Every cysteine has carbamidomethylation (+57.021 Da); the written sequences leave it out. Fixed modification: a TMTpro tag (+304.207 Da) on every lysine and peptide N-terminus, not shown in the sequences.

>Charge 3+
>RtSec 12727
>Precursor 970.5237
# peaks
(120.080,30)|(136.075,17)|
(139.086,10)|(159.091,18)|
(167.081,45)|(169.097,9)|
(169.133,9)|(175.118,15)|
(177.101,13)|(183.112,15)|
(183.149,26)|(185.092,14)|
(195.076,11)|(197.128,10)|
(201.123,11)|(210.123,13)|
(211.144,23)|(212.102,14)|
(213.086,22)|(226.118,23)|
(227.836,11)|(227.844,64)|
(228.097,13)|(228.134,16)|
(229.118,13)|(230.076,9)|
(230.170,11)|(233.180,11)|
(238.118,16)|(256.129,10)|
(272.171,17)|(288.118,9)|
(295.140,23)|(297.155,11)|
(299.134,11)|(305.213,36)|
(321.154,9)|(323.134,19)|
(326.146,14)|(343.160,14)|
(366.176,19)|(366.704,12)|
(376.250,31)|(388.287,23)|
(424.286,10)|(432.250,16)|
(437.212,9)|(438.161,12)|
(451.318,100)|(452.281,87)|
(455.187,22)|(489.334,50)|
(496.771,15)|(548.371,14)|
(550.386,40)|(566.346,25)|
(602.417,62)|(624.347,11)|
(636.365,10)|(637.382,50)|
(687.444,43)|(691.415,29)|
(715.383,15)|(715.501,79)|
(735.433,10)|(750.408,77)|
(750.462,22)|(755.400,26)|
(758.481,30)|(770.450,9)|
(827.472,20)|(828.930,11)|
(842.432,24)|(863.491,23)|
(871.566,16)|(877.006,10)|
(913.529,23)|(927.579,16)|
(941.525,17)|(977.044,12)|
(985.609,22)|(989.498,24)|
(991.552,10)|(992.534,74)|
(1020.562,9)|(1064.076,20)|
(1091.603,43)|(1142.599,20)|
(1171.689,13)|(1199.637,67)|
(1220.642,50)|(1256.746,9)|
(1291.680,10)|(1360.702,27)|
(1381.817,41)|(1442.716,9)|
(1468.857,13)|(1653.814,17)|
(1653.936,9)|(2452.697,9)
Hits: {"AILLPDLSEPNNEPLFSPASEVPR": "secure, 99%"}
Modifications: only the fixed ones; Theoretical neutral mass: 2908.5507 Da; Share of listed intensity explained: 26%; Backbone bonds with an ion: 13 of 23; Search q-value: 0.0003; Protein: Protein ELYS (AHCTF1, Q8WYP5); Residues: 2104-2127; Measured neutral mass: 2908.549 Da
Marked peaks: 120.080 = F immonium; 175.118 = y(1); 238.118 = internal SPA-H2O; 256.129 = internal SPA; 272.171 = y(2); 288.118 = internal ASE; 305.213 = whole tag; 326.146 = internal PNN; 343.160 = internal SPAS; 376.250 = b(1); 455.187 = internal EPNN; 489.334 = b(2); 602.417 = b(3); 715.501 = b(4); 755.400 = y(7); 842.432 = y(8); 927.579 = b(6); 989.498 = y(9); 1199.637 = y(11); 1256.746 = b(9); 1442.716 = y(13); 1653.814 = y(15)

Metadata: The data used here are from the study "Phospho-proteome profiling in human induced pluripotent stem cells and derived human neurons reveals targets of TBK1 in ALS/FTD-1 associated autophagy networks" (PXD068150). The specimen is from Homo sapiens. Recorded for this sample: method: TMTpro 18-plex, Orbitrap HCD MS2. The proteins underwent trypsin digestion. These are HCD spectra.